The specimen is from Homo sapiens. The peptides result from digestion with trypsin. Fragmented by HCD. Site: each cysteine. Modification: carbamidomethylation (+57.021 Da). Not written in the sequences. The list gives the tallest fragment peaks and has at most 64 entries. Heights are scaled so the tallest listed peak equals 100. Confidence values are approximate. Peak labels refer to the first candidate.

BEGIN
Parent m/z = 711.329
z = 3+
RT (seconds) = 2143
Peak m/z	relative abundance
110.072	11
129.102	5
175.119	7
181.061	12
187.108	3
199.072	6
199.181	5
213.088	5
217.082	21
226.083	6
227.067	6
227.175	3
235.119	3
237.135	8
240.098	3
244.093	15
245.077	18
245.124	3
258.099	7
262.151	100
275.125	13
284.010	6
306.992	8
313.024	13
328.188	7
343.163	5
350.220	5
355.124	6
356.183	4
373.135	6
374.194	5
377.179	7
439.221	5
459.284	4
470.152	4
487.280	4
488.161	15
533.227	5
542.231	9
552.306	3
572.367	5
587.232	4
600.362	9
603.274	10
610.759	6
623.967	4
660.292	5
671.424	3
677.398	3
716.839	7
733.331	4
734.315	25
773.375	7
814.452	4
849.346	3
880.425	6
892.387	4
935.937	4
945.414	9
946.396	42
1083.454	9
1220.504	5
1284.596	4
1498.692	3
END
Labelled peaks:
175.119 → y1 +R
262.151 → y2 +S
377.179 → y3 +N(+0.98)
603.274 → y5 +PE
734.315 → y6 +M
849.346 → y7 +D
946.396 → y8 +P
1083.454 → y9 +H
542.231 → y9^2+
1220.504 → y10 +H
610.759 → y10^2+
660.292 → y11^2+ +V
716.839 → y12^2+ +L
773.375 → y13^2+ +L
880.425 → y15^2+ +DV
245.077 → b2 +DE
373.135 → b3 +Q
488.161 → b4 +D
587.232 → b5 +V
245.124 → y2-NH3
533.227 → y9-H2O^2+
935.937 → y16-NH3^2+
227.067 → b2-H2O
355.124 → b3-H2O
470.152 → b4-H2O
217.082 → a2
199.181 → internal-LL-CO
213.088 → internal-PD
227.175 → internal-LL
235.119 → internal-HP
237.135 → internal-VH
244.093 → internal-QD
275.125 → internal-HH
328.188 → internal-DVL
343.163 → internal-QDV
350.220 → internal-LVH
374.194 → internal-VHH
487.280 → internal-LVHH
110.072 → imm. H
Proposed sequence: DEQDVLLVHHPDMPEN(+0.98)SR (secure, 99%)
Mods: deamidation on N16
Monoisotopic mass: 2130.9640 Da
Protein: GTPase Era, mitochondrial (ERAL1, O75616)
Location: 95-112
Precursor neutral mass: 2130.965 Da
Order not shown by the fragments: D1-E2, P14-E15